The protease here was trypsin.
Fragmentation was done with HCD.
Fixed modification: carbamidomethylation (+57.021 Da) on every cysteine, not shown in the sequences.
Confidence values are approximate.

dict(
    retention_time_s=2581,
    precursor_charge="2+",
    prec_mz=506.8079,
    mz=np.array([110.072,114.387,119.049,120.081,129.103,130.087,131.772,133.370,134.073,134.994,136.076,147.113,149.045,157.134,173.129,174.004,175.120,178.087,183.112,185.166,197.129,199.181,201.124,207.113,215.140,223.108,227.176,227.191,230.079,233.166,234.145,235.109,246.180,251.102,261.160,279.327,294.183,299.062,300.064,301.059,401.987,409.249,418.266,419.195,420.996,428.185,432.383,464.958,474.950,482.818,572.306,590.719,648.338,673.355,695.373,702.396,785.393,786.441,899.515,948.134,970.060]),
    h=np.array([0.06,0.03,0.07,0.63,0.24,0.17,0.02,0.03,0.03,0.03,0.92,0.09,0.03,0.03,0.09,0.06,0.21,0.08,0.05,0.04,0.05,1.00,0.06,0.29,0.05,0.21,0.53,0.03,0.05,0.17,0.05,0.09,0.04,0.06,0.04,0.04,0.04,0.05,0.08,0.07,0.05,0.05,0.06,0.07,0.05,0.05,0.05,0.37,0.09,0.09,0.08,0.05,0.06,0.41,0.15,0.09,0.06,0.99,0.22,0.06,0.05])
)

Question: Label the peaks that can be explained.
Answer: 129.103 (y1-H2O); 130.087 (y1-NH3); 136.076 (Y immonium); 147.113 (y1); 197.129 (int(IT-H2O)); 199.181 (a2); 215.140 (int(IT)); 227.176 (b2); 246.180 (y2); 409.249 (y3); 428.185 (int(TYY)); 572.306 (y4); 673.355 (y5); 786.441 (y6); 899.515 (y7)

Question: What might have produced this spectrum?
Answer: ILITYYVK (99%)

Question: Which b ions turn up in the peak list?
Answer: b2.

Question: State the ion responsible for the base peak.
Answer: Assignment for m/z 199.181: a2, i.e. the first 2 residues (IL), charge 1+, minus CO.

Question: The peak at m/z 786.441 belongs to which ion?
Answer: At m/z 786.441: y6, corresponding to the last 6 residues (ITYYVK), charge 1+.

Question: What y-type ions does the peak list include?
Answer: y1, y2, y3, y4, y5, y6 and y7.